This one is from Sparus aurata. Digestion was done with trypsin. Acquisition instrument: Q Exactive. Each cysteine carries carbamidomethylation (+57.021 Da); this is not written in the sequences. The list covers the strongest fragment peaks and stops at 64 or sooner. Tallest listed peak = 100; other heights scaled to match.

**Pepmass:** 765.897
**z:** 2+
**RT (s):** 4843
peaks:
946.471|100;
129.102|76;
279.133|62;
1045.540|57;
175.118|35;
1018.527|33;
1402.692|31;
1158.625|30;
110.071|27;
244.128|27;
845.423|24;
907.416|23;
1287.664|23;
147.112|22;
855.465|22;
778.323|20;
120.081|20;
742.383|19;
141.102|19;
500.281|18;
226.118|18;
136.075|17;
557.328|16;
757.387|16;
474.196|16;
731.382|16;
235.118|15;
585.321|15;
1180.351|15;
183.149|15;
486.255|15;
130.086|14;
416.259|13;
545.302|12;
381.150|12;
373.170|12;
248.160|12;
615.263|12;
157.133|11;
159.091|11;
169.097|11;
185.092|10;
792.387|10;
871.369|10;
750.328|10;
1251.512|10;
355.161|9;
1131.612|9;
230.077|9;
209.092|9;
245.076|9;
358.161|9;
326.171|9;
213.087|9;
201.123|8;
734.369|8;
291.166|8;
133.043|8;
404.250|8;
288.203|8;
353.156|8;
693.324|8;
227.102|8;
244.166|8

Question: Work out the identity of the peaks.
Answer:
946.471	y7
1045.540	y8
175.118	y1
1402.692	y11
1158.625	y9
244.128	b2
845.423	y6
1287.664	y10
226.118	b2-H2O
557.328	a5
757.387	precursor-NH3++
731.382	y5
585.321	b5
486.255	b4
416.259	y3
545.302	y4
373.170	b3
159.091	immonium W
355.161	b3-H2O
245.076	internal-DE
358.161	internal-DEL
201.123	internal-VT
288.203	y2
227.102	b2-NH3

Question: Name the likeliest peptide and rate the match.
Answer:
1) KDELVTNWEQIR - 99%
Apparently also in the isolation window: DAGHPHYPFNDPY/2 at m/z 765.32, with y2 279.133, b4 381.150, b6 615.263, b7 778.323, b11 1251.512